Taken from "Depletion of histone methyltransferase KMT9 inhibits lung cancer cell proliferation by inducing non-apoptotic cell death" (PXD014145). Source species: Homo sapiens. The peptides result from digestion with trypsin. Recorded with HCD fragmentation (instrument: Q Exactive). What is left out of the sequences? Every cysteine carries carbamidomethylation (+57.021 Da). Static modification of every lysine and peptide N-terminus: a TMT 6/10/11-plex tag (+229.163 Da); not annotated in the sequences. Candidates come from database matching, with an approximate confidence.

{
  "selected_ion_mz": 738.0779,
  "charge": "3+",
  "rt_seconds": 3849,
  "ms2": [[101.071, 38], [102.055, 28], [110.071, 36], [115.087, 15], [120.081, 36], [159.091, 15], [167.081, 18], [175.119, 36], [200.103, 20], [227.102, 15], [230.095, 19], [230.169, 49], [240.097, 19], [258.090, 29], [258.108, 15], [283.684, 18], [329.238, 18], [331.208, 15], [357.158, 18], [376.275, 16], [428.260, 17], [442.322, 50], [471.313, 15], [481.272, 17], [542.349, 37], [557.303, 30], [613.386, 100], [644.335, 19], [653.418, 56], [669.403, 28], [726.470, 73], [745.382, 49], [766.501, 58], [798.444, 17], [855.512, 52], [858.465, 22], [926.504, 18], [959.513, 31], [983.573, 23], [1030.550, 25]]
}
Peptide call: LQAALEQAQATLTSPEVGR, 99%
PTMs: only the fixed ones
Theoretical neutral mass: 2211.2062 Da
Intensity explained: 59%
Cleavages seen: 14 of 18
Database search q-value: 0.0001
Protein: Nesprin-1 (SYNE1, Q8NF91)
Precursor neutral mass: 2211.212 Da
Residues whose order the peaks leave open: L1-Q2, A8-Q9, P15-E16, V17-G18
Fragment assignments:
- 175.119: y(1)
- 331.208: y(3)
- 557.303: y(5)
- 644.335: y(6)
- 745.382: y(7)
- 858.465: y(8)
- 959.513: y(9)
- 1030.550: y(10)
- 471.313: b(2)
- 542.349: b(3)
- 613.386: b(4)
- 726.470: b(5)
- 855.512: b(6)
- 983.573: b(7)
- 200.103: int QA
- 227.102: int PE
- 240.097: int EQ-H2O
- 258.108: int EQ
- 101.071: immonium Q
- 102.055: immonium E
- 230.169: tag ion